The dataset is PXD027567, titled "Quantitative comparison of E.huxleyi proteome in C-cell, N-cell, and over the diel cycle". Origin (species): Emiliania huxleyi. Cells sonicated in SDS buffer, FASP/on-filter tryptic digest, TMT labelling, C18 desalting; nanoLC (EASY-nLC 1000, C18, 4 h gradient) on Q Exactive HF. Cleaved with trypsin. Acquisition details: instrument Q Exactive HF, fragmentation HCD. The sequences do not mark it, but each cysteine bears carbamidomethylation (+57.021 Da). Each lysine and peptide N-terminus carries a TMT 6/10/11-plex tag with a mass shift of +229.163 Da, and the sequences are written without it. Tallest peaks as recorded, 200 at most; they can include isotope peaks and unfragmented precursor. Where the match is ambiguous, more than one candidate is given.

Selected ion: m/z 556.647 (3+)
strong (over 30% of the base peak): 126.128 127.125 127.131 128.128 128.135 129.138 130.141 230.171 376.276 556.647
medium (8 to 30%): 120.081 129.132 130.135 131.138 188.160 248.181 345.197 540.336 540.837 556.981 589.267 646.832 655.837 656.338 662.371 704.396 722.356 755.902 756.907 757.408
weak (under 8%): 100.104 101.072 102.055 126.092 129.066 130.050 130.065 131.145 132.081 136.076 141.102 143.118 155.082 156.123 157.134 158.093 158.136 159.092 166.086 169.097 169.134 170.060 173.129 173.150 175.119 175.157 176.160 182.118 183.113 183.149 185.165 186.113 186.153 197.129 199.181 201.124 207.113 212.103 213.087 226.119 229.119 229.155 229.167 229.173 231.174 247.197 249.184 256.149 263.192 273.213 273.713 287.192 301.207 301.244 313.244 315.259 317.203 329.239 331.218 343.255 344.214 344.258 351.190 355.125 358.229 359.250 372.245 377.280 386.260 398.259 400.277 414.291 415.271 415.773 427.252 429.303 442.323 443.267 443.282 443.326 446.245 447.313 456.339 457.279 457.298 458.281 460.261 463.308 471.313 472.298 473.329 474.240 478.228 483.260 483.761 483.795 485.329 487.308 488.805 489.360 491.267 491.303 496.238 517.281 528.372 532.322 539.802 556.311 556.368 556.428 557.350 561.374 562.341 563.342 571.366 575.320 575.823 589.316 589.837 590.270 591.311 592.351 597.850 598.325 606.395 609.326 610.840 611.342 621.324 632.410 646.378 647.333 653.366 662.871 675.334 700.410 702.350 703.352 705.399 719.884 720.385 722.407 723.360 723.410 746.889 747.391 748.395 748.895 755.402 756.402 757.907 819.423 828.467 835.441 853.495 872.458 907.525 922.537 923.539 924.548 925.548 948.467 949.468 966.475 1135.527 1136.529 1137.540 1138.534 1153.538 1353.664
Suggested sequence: no confident match
Precursor neutral mass: 1666.919 Da